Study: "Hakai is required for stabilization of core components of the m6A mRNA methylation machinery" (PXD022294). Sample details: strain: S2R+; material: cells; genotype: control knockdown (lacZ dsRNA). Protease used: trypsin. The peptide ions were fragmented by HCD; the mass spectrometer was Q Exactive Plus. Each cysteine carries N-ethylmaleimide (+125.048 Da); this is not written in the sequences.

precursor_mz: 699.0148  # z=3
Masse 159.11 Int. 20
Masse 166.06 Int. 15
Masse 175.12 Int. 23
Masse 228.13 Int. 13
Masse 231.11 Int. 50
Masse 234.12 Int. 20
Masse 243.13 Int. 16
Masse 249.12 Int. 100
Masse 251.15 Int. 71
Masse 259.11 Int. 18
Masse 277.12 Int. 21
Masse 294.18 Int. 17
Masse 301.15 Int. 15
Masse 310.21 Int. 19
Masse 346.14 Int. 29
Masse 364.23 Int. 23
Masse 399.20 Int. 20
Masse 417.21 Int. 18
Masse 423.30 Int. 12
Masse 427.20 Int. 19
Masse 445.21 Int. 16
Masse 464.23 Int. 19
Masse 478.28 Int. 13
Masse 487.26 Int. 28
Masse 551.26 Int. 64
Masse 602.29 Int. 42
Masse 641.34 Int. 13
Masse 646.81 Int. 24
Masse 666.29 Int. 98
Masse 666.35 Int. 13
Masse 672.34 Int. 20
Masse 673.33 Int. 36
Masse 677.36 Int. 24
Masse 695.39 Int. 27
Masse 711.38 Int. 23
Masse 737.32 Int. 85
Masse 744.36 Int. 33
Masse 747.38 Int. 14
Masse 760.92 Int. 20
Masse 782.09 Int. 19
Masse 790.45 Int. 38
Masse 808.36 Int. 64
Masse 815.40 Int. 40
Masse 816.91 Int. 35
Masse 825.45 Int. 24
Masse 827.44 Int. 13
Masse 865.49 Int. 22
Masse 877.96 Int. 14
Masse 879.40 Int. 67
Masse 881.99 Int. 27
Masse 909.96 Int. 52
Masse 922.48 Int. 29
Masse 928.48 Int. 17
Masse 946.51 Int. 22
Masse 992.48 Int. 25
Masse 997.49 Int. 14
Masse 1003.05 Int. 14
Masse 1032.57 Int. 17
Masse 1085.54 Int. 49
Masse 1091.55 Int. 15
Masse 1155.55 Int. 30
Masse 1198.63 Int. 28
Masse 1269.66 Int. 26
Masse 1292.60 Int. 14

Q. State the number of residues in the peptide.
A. Peptide length = 19 residues.

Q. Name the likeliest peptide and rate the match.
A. EFSVNLLHYLAAADSAM(ox)AR (near certain, 99%)

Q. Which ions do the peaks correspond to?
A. 175.12 y1; 228.13 internal NL; 249.12 a2; 259.11 b2-H2O; 277.12 b2; 301.15 internal SVN; 346.14 b3-H2O; 445.21 b4-H2O; 464.23 y4; 478.28 internal NLLH; 487.26 y5-CH4SO; 551.26 y5; 602.29 y6-CH4SO; 646.81 y12++; 666.29 y6; 672.34 b6-H2O; 673.33 y7-CH4SO; 737.32 y7; 744.36 y8-CH4SO; 808.36 y8; 815.40 y9-CH4SO; 816.91 y15++; 877.96 y17-CH4SO++; 879.40 y9; 909.96 y17++; 922.48 b8-H2O; 928.48 y10-CH4SO; 992.48 y10; 1085.54 b9-H2O; 1091.55 y11-CH4SO; 1155.55 y11; 1198.63 b10-H2O; 1269.66 b11-H2O; 1292.60 y12
Looks chimeric with: LHLSPELLELEVGKDTLQIKDEFK/4 at m/z 699.39, with 251.15 b2; 294.18 y2; 364.23 b3; 666.35 y5; 677.36 b6; 790.45 b7; 1032.57 b9